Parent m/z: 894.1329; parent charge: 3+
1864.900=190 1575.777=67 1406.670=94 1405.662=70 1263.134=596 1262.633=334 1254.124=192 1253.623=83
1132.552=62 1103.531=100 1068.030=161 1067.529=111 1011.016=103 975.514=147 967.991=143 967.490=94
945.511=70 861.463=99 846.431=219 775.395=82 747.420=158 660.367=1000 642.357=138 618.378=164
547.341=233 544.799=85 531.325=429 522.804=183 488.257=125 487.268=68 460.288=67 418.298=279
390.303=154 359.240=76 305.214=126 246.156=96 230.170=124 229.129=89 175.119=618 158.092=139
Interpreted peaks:
  158.09 y1-NH3
  175.12 y1
  229.13 y2-NH3
  246.16 y2
  305.21 intact tag
  359.24 y3
  390.30 a1
  418.30 b1
  460.29 y4
  531.33 y5
  547.34 b2
  618.38 b3
  642.36 y6-H2O
  660.37 y6
  747.42 b4
  775.40 y7
  846.43 y8
  861.46 b5
  967.49 y17++
  967.99 y17++ 13C
  975.51 b6
  1011.02 b15++
  1067.53 y19++
  1068.03 y19++ 13C
  1103.53 y10
  1405.66 y12-NH3
  1406.67 y12-NH3 13C
  1575.78 y14-NH3
Candidate peptides:
1. [TMTpro]-LEAENNLAVYRQEADEATLAR - very high
Mods: a TMTpro tag on the N-terminus
Bonds covered: 15 of 20
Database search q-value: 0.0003
Species: Rattus norvegicus
Neutral mass: 2679.377 Da

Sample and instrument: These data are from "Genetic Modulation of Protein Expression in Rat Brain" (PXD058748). The sample was prepared from Rattus norvegicus. Recorded for this sample: material: whole brain. Enzyme: trypsin. Setup: Orbitrap Fusion, HCD.